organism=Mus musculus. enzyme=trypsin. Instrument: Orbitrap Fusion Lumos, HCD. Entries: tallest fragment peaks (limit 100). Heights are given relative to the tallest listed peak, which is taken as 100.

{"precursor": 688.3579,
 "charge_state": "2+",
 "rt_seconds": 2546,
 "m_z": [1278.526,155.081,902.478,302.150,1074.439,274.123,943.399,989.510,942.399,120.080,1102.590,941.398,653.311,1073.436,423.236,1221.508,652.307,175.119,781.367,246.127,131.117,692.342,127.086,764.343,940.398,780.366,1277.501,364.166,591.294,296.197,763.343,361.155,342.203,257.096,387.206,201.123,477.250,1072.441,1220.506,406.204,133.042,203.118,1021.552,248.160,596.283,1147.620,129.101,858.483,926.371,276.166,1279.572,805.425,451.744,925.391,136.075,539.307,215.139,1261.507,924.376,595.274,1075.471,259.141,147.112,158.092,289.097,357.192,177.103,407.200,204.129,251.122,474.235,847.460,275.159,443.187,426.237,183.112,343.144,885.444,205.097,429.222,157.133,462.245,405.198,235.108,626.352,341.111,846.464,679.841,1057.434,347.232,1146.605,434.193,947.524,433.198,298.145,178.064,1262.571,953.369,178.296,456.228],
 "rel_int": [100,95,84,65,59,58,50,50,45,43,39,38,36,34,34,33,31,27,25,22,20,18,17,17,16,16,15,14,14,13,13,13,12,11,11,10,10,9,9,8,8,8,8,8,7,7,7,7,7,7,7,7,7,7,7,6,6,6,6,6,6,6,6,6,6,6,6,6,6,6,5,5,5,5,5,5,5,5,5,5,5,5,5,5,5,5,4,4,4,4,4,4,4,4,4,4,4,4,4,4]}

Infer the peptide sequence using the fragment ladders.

The precursor ion (m/z 688.3579, charge 2+) has a neutral mass of 1374.701 Da.

y ladder, starting at 19.018 for water plus a proton, read from the C-terminus:
y1 147.112: +128.094 = K
y3 364.166: +217.054 = a gap that may be C(+57.02) + G (this step gives no order)
y4 477.250: +113.084 = L/I
y5 591.294: +114.044 = N
y6 692.342: +101.048 = T
y7 805.425: +113.083 = L/I
y8 902.478: +97.053 = P
y9 989.510: +87.032 = S
y10 1102.590: +113.080 = L/I
How far from the last y ion to MH+? 273.12 = a gap that may be C(+57.02) + L/I, or S + W (this step gives no order)

Series: b; read from: N-terminus; start: a proton (1.007):
b2 274.123: +273.116 = a gap that may be C(+57.02) + L/I, or S + W (this step gives no order)
b3 387.206: +113.083 = L/I
b4 474.235: +87.029 = S

That gives [273.116 Da]LSPLTNL[217.054 Da]K; these steps do not settle the rest. L stands for leucine or isoleucine, which have the same mass.

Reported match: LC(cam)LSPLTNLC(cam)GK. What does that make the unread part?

LC(cam) accounts for the 273.116 gap (calc. 273.115).
C(cam)G accounts for the 217.054 gap (calc. 217.052).
The peptide's calculated mass is 1374.700 Da.

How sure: confident
Ions assigned: y1 at 147.11, y3 at 364.17, y4 at 477.25, y5 at 591.29, y6 at 692.34, y7 at 805.43, y8 at 902.48, y8++ at 451.74, y9 at 989.51, y10 at 1102.59, b2 at 274.12, b3 at 387.21, b4 at 474.24, y1-H2O at 129.10, y8-NH3 at 885.44, b4-H2O at 456.23, a2 at 246.13, parent-NH3++ at 679.84, internal-C(cam)LS-H2O at 343.14, internal-C(cam)LS at 361.16, internal-PLTN at 426.24, immonium C(cam) at 133.04